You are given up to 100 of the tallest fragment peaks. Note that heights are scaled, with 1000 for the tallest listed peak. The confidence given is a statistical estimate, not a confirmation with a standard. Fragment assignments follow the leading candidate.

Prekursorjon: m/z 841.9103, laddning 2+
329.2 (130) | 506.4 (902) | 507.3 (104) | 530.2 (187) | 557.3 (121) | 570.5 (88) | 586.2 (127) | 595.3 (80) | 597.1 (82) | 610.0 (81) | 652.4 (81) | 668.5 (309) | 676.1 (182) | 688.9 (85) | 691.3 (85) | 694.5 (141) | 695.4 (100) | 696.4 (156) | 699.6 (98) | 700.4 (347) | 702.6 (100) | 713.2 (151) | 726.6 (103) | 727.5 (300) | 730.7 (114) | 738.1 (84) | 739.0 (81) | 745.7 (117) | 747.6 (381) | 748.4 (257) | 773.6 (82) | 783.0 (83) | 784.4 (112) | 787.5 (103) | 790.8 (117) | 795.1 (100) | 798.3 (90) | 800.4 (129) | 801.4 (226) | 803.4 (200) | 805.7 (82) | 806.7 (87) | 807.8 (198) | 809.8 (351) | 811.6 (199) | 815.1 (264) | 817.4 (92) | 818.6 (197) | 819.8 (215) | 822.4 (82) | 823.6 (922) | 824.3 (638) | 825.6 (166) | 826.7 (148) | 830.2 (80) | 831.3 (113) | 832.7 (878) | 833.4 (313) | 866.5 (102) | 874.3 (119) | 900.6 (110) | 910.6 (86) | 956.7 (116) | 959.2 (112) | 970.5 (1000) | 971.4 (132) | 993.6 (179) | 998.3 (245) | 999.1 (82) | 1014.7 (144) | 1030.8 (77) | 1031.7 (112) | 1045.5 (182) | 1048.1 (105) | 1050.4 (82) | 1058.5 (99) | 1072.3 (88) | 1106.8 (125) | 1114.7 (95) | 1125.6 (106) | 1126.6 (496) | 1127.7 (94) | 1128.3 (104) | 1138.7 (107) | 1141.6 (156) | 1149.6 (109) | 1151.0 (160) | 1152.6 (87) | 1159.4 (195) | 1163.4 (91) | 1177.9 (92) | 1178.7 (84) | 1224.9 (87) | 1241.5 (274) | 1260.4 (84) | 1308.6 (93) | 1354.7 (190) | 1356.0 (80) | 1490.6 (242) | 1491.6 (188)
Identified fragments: 970.5 is y8 | 823.6 is y7 | 506.4 is y4 | 832.7 is prec-H2O++ | 1126.6 is y10 | 727.5 is y13++ | 1241.5 is y11 | 1354.7 is y12 or b13-NH3 | 694.5 is y6 | 971.4 is y8 isotope | 329.2 is b3 | 557.3 is b5 | 507.3 is y4 isotope | 1058.5 is b10-H2O | 1127.7 is y10 isotope
Peptide call: NDVLDGVFESTPPHR (very high, 99%)
Mods: none
Formula: C73H111N21O25
Theoretical neutral mass: 1681.8060 Da
Explained intensity: 32%
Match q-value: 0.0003
Protein match: Uncharacterized protein (KP509_06G037500, A0A8T2UM20)
Organism: Ceratopteris richardii

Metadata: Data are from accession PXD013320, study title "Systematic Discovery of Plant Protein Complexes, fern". Source organism: Ceratopteris richardii. The sample: run type: fraction series; material: frond extract; extract: native extract, size exclusion chromatography. The sample was digested using trypsin. Source instrument: Orbitrap Fusion. Fragment m/z values are accurate only to about 0.5.